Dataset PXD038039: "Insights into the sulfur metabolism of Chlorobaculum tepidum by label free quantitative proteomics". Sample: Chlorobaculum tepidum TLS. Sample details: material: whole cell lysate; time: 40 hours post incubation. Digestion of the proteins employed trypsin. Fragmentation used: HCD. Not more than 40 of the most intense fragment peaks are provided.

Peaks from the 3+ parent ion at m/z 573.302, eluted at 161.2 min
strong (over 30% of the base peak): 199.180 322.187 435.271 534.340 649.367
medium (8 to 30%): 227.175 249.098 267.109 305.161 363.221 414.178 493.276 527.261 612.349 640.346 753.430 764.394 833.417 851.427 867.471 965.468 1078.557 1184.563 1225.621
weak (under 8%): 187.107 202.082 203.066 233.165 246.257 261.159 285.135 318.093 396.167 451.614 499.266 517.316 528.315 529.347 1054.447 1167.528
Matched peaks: 199.180: a2; 202.082: int. NS; 203.066: int. SD; 227.175: b2; 233.165: int. FL-CO; 249.098: int. EH-H2O; 261.159: int. FL; 267.109: int. EH; 285.135: int. HF; 305.161: y2-NH3; 318.093: int. SDD; 322.187: y2; 396.167: int. EHF-H2O; 414.178: int. EHF; 435.271: y3; 493.276: b4; 517.316: y4-NH3; 527.261: int. LEHF; 534.340: y4; 612.349: a5; 640.346: b5; 649.367: y5; 753.430: b6; 764.394: y6; 833.417: y7-H2O; 851.427: y7; 867.471: b7; 965.468: y8; 1078.557: y9; 1167.528: b10-NH3; 1184.563: b10; 1225.621: y10
Peptide call: LLEHFLNSDDVIFR
Confidence: 99%
PTMs: none
Chemical formula: C79H120N20O23
Theoretical neutral mass: 1716.8835 Da
Explained intensity: 91%
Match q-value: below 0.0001
Protein's organism: Chlorobaculum tepidum
Observed mass: 1716.884 Da